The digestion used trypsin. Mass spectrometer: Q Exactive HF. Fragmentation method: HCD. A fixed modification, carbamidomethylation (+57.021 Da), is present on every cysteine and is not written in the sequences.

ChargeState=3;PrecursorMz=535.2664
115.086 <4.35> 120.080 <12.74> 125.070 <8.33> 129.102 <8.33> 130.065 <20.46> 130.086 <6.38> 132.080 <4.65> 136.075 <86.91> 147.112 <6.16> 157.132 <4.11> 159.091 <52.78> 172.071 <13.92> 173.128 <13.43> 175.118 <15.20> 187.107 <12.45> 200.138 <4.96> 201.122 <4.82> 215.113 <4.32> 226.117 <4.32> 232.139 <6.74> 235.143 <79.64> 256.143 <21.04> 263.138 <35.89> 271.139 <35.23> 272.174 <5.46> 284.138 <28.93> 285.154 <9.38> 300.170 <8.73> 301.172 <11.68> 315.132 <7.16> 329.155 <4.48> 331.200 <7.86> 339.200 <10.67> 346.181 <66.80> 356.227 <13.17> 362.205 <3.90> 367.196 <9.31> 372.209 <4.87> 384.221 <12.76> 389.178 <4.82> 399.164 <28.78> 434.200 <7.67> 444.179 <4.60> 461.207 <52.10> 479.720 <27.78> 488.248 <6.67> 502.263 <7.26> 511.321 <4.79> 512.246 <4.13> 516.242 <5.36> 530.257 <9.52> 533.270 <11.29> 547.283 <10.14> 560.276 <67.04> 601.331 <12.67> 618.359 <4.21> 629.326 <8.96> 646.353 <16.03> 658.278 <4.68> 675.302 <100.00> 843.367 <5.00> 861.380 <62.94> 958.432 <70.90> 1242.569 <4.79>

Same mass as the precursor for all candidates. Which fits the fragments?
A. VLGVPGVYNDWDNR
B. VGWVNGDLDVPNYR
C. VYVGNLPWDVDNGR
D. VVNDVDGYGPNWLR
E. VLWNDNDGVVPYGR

C, namely VYVGNLPWDVDNGR. b and y ion matches: 1 for A, 1 for B, 14 for C, 1 for D and 2 for E.

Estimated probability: 99%
Peak labels: Y immonium at 136.075 | W immonium at 159.091 | internal GN at 172.071 | y1 at 175.118 | y2-NH3 at 215.113 | y2 at 232.139 | a2 at 235.143 | internal PW-CO at 256.143 | b2 at 263.138 | internal VGN at 271.139 | internal PW at 284.138 | internal GNL at 285.154 | y3-NH3 at 329.155 | y3 at 346.181 | b3 at 362.205 | internal VGNL at 384.221 | internal PWD at 399.164 | internal YVGN at 434.200 | y4-NH3 at 444.179 | y4 at 461.207 | y8²⁺ at 479.720 | internal LPWD at 512.246 | b5-NH3 at 516.242 | b5 at 533.270 | y5 at 560.276 | a6 at 618.359 | b6-NH3 at 629.326 | b6 at 646.353 | y6-NH3 at 658.278 | y6 at 675.302 | y7-H2O at 843.367 | y7 at 861.380 | y8 at 958.432 | y11 at 1242.569